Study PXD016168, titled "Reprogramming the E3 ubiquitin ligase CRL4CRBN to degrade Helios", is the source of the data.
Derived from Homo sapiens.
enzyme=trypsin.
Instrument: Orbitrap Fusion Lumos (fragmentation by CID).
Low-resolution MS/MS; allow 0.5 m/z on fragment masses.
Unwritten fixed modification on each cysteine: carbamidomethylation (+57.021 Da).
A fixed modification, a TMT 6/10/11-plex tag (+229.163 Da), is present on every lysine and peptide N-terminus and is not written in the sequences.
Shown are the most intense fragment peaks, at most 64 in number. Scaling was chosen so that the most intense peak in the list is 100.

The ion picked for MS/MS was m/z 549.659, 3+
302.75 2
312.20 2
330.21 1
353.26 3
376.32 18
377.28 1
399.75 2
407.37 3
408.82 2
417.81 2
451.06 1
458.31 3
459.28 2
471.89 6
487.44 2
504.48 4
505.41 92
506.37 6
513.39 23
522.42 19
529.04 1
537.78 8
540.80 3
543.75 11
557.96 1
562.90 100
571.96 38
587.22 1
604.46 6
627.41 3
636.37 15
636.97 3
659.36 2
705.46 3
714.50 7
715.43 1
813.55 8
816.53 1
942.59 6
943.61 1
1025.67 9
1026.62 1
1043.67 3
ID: LELEVETVEK, probability 99%
PTMs: only the fixed ones
Theoretical neutral mass: 1645.9544 Da
Matched intensity: 92%
Bonds covered: 6 of 9
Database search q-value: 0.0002
Protein's organism: Homo sapiens
Precursor neutral mass: 1645.955 Da
Residues whose order the peaks leave open: L1-E4
Explained peaks: 376.32 [y1] | 505.41 [y2] | 604.46 [y3] | 302.75 [y3^2] | 705.46 [y4] | 353.26 [y4^2] | 714.50 [b4] | 813.55 [b5] | 407.37 [b5^2] | 942.59 [b6] | 471.89 [b6^2] | 1043.67 [b7] | 522.42 [b7^2] | 571.96 [b8^2] | 636.37 [b9^2] | 487.44 [y2-H2O] | 408.82 [y5-H2O^2] | 458.31 [y6-H2O^2] | 1025.67 [b7-H2O] | 513.39 [b7-H2O^2] | 562.90 [b8-H2O^2] | 627.41 [b9-H2O^2] | 543.75 [precursor-H2O^3] | 377.28 [y1 13C] | 506.37 [y2 13C] | 715.43 [b4 13C] | 943.61 [b6 13C] | 1026.62 [b7-H2O 13C]